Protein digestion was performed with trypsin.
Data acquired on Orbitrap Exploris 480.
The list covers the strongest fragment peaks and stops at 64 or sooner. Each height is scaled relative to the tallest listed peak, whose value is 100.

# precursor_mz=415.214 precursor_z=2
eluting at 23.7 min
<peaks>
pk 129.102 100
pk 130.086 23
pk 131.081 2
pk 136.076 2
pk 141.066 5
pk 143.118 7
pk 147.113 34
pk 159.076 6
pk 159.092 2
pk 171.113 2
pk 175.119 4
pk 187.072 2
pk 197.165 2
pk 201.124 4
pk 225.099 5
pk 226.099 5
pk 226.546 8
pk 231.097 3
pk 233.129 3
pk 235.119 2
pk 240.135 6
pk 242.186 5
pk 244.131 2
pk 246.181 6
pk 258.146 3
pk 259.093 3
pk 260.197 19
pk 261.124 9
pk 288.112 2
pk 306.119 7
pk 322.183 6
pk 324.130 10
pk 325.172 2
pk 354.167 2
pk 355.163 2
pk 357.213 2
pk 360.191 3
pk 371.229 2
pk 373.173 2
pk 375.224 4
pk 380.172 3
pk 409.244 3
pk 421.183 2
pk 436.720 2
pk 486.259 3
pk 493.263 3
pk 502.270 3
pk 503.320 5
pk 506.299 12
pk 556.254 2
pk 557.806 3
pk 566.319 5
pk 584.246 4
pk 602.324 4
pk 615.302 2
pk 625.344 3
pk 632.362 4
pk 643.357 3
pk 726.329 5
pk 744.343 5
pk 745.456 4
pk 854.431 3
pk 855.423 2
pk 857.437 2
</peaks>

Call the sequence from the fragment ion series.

Precursor m/z 415.214, charge 2+, neutral mass 828.413 Da.

y ions, from the C-terminus, starting at water plus a proton (19.018):
y1 147.113: +128.095 = K
y2 246.181: +99.068 = V
y3 409.244: +163.063 = Y
y4 506.299: +97.055 = P
y5 643.357: +137.058 = H
Going from the last y ion to the whole peptide (MH+): 186.06 = a gap that could be W, or A + D, or E + G

Reading from the N-terminal end, the b series starts at a proton (1.007):
b? 187.072: +186.065 = a gap that could be W, or A + D, or E + G
b? 324.130: +137.058 = H
b? 421.183: +97.053 = P
b? 584.246: +163.063 = Y
Going from the last b ion to the whole peptide (MH+ minus water): 227.16 = a gap that could be K + V

From these steps alone: [186.065]HPYVK.

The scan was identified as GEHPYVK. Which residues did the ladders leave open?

- GE: calculated 186.064, observed 186.065
Whole peptide: calculated 828.413 Da, measured 828.413.

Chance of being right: 98%
Assigned peaks: 129.102 y1-H2O | 130.086 y1-NH3 | 136.076 immonium Y | 147.113 y1 | 159.076 a2 | 187.072 b2 | 246.181 y2 | 306.119 b3-H2O | 322.183 y5++ | 324.130 b3 | 360.191 internal PYV | 409.244 y3 | 421.183 b4 | 506.299 y4 | 556.254 a5 | 584.246 b5 | 643.357 y5